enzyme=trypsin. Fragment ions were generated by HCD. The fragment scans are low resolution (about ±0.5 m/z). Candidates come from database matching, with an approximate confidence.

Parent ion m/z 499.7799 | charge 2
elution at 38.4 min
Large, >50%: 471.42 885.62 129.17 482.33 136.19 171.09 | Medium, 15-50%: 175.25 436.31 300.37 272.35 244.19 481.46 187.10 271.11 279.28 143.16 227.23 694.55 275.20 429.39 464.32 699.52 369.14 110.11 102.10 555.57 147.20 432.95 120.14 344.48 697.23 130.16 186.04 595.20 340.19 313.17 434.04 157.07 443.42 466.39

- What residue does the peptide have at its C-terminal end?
  Residue: lysine (K).

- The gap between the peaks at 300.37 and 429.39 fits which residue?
  The residue mass of glutamate (E) is 129.04, which matches the gap of 129.02.

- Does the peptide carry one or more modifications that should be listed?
  Modifications to report: none.

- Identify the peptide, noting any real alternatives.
  LGEEVPVAGK (near certain, 99%)

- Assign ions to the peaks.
  147.20: y1, 275.20: y3, 471.42: y5, 699.52: y7, 885.62: y9, 443.42: y9++, 171.09: b2, 300.37: b3, 429.39: b4, 129.17: y1-H2O, 143.16: a2, 272.35: a3